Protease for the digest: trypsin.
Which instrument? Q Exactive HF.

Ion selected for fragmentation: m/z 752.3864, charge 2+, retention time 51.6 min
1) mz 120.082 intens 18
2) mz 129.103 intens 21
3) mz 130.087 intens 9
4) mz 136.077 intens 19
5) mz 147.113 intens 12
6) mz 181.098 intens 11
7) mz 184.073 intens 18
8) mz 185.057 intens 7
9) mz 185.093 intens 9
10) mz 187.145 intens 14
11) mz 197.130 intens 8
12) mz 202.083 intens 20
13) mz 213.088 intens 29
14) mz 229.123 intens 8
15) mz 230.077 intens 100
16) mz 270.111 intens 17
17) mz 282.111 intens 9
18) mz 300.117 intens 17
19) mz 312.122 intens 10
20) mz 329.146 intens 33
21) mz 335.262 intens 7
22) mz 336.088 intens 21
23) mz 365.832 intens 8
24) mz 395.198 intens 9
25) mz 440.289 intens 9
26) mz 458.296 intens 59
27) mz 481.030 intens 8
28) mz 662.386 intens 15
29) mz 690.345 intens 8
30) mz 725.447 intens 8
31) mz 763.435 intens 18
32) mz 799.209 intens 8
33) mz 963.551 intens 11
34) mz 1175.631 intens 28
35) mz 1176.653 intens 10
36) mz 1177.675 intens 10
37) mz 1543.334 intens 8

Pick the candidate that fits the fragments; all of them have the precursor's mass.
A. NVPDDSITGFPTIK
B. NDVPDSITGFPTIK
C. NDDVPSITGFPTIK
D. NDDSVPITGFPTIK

The peptide is NDVPDSITGFPTIK (B).

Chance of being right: 99%
Peak labels: 147.113 = y1, 458.296 = y4, 662.386 = y6, 763.435 = y7, 963.551 = y9, 1175.631 = y11, 230.077 = b2, 329.146 = b3, 129.103 = y1-H2O, 130.087 = y1-NH3, 440.289 = y4-H2O, 312.122 = b3-NH3, 202.083 = a2, 185.093 = int(PD-CO), 197.130 = int(VP), 213.088 = int(PD), 282.111 = int(PDS-H2O), 300.117 = int(PDS), 120.082 = imm(F)